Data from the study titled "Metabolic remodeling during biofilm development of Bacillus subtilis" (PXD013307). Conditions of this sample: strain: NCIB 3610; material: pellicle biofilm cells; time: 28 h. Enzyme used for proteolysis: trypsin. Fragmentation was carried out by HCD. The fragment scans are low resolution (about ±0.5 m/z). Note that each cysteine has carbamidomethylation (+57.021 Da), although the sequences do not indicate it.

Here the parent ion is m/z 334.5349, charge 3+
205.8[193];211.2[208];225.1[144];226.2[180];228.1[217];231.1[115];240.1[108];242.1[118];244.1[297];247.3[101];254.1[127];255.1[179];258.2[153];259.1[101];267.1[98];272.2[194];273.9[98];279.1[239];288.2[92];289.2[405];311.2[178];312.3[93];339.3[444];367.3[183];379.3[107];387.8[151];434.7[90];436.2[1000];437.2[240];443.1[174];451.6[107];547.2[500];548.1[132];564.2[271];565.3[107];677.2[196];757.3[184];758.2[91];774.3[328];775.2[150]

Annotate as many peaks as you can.
289.2 is y2+ | 436.2 is y3+ | 564.2 is y4+ | 339.3 is y5++ | 774.3 is y6+ | 387.8 is y6++ | 451.6 is y7++ | 228.1 is b2+ | 547.2 is y4-NH3+ | 437.2 is y3+ isotope | 548.1 is y4-NH3+ isotope | 565.3 is y4+ isotope | 775.2 is y6+ isotope

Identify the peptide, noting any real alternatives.
VKPLQFNR, 0.99

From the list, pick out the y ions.
y2, y3, y4, y5, y6 and y7.

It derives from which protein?
Uncharacterized protein YmaE (ymaE, O31787), residues 232 to 239.